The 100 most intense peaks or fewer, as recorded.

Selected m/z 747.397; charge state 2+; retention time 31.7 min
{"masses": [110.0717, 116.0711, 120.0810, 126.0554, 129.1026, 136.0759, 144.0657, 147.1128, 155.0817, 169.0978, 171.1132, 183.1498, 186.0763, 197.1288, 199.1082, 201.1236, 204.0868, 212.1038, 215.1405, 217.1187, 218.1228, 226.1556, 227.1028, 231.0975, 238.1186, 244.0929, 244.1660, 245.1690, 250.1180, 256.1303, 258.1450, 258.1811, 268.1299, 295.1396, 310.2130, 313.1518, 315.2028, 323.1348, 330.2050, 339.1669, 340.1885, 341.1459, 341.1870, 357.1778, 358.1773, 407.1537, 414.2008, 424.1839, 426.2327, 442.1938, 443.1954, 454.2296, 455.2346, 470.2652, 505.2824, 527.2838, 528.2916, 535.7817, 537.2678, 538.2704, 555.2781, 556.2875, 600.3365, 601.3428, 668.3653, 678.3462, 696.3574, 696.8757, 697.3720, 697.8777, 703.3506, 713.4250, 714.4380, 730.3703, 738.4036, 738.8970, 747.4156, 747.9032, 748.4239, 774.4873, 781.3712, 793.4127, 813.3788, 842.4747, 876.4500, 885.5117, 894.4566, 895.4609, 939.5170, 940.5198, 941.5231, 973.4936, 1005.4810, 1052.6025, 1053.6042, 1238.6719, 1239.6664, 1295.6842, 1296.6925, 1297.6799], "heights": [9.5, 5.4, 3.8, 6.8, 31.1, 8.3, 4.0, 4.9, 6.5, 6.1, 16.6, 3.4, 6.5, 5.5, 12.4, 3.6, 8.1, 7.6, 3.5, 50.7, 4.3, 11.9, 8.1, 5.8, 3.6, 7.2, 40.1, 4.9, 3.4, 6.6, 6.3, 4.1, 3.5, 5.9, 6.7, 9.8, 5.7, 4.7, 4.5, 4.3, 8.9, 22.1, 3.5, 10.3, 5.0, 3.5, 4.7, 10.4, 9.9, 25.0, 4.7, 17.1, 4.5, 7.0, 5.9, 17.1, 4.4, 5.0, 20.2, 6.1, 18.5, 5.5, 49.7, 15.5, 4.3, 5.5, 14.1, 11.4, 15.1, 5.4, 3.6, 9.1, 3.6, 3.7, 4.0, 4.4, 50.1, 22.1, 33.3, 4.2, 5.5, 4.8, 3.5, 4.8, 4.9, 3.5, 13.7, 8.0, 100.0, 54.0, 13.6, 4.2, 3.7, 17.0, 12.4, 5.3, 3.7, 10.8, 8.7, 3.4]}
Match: TPGGELPEIPSTAPK
Match probability: 99%
Modified residues: none | Elemental formula: C66H108N16O23 | Source protein: Charged multivesicular body protein 4c isoform X1 (LOC103507316, A0A1S3CXS3) | Observed mass: 1492.779 Da | Order not fixed by the main ion series: P10-T12
Fragment assignments:
- y1 +K, 147.1128
- y2 +P, 244.1660
- y3 +A, 315.2028
- y6 +PST, 600.3365
- y7 +I, 713.4250
- y8 +E, 842.4747
- y9 +P, 939.5170
- y9(2+), 470.2652
- y10 +L, 1052.6025
- y12 +GE, 1238.6719
- y13 +G, 1295.6842
- y14(2+) +P, 696.8757
- b2 +TP, 199.1082
- b3 +G, 256.1303
- b4 +G, 313.1518
- b5 +E, 442.1938
- b6 +L, 555.2781
- b8 +PE, 781.3712
- b9 +I, 894.4566
- y1-H2O, 129.1026
- y2-H2O, 226.1556
- b3-H2O, 238.1186
- b4-H2O, 295.1396
- b5-H2O, 424.1839
- b6-H2O, 537.2678
- b9-H2O, 876.4500
- b10-H2O, 973.4936
- a2, 171.1132
- a5, 414.2008
- a6, 527.2838
- parent-H2O(2+), 738.4036
- int PG, 155.0817
- int AP, 169.0978
- int PGG, 212.1038
- int PE, 227.1028
- int GGE, 244.0929
- int ELP, 340.1885
- int PGGE, 341.1459
- int GGEL, 357.1778
- int PGGEL, 454.2296
- y2+i, 245.1690
- int GGEL+i, 358.1773
- b5+i, 443.1954
- int PGGEL+i, 455.2346
- a6+i, 528.2916
- b6-H2O+i, 538.2704
- y6+i, 601.3428
- y14(2+)+i, 697.3720
- y14(2+)+2i, 697.8777
- b9+i, 895.4609
- y9+i, 940.5198
- y9+2i, 941.5231
- y10+i, 1053.6042
- y12+i, 1239.6664
- y13+i, 1296.6925

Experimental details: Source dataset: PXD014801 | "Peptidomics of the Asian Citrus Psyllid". Taxon: Diaphorina citri. Enzyme field: none; sample not digested. Data were collected on Orbitrap Fusion Lumos.